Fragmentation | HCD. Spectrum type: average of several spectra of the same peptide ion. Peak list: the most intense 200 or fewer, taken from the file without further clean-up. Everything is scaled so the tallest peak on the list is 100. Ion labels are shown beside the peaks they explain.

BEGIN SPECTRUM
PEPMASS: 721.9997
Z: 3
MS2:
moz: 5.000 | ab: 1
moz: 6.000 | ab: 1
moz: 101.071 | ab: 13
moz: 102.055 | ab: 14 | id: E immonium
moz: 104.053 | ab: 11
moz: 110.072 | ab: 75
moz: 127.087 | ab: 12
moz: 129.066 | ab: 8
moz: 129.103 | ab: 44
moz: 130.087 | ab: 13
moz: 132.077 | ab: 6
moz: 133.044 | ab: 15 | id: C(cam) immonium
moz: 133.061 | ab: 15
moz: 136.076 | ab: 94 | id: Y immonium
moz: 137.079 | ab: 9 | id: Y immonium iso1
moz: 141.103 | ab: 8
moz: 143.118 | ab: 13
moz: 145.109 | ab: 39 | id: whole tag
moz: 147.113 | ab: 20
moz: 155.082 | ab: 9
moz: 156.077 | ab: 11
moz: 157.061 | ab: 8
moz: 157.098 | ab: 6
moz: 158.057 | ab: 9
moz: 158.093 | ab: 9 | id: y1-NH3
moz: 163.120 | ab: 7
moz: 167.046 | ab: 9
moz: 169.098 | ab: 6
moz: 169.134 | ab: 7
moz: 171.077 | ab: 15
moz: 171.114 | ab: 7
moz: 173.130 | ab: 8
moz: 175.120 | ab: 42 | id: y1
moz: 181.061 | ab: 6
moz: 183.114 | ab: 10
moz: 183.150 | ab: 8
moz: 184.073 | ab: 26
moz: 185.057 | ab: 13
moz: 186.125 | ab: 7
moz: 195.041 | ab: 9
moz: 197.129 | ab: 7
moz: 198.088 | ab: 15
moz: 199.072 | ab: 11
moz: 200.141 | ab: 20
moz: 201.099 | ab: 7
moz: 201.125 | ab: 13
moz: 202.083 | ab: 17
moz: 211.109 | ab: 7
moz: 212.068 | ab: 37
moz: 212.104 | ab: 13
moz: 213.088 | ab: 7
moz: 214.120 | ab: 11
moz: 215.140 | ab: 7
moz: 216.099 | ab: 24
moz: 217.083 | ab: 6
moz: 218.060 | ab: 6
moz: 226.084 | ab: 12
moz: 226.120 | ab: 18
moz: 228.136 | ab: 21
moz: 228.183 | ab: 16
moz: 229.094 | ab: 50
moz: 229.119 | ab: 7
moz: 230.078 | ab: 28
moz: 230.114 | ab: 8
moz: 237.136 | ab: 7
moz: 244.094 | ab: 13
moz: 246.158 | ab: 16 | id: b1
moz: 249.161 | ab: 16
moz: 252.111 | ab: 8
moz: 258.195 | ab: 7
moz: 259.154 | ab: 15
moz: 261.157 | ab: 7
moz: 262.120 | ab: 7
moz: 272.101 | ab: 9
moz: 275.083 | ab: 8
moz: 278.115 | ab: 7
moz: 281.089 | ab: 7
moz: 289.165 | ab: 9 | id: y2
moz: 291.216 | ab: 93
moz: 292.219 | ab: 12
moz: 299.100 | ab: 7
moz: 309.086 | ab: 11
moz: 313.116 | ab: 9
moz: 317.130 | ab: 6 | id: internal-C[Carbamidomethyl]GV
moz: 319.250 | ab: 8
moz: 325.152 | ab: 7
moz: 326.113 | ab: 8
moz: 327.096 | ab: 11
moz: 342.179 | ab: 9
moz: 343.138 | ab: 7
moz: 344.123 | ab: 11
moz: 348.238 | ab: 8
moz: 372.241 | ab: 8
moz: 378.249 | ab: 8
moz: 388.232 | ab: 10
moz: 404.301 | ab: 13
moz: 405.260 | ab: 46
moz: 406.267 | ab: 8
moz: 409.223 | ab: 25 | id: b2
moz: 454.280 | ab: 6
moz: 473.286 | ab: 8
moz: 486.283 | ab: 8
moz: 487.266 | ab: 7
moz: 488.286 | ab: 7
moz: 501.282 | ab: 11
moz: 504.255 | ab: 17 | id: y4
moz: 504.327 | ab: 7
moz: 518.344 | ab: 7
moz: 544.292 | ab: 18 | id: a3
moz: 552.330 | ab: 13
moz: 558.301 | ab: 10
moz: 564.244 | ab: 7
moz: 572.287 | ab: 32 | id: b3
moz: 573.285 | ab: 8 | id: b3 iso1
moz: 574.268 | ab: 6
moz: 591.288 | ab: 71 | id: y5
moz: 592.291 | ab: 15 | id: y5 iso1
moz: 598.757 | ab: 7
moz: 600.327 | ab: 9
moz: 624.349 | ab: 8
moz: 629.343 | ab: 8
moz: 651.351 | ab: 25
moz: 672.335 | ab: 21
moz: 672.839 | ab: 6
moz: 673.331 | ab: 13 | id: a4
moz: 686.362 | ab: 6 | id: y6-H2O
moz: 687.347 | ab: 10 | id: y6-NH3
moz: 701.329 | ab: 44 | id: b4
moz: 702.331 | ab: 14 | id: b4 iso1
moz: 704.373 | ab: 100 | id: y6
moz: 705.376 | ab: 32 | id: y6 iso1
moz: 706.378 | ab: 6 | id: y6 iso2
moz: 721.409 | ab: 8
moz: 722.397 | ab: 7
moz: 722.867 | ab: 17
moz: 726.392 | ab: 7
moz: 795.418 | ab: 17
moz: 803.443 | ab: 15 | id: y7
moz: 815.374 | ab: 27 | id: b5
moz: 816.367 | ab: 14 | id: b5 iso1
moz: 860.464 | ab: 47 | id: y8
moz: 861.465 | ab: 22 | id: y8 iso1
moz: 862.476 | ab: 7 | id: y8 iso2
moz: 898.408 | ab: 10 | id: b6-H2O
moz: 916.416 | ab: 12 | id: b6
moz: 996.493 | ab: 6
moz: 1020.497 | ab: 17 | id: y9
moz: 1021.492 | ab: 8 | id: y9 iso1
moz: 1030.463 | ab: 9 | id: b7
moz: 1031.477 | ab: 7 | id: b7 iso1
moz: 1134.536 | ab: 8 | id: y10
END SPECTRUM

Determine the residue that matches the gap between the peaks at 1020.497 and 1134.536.
Measured gap 114.039 versus residue mass 114.043: a match to asparagine (N).

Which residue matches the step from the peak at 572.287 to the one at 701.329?
Here the gap is 129.042, a match for glutamate (E) with its residue mass of 129.043.

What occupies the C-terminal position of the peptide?
Arginine, written R.

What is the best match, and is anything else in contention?
1. [iTRAQ4plex]-TYYENTNNC[Carbamidomethyl]GVLSNTNR (prob. 0.99)

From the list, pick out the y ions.
y1, y2, y4, y5, y6, y7, y8, y9 and y10.

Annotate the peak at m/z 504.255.
Ion: y4. m/z: 504.255. Corresponds to the last 4 residues (NTNR), charge 1+.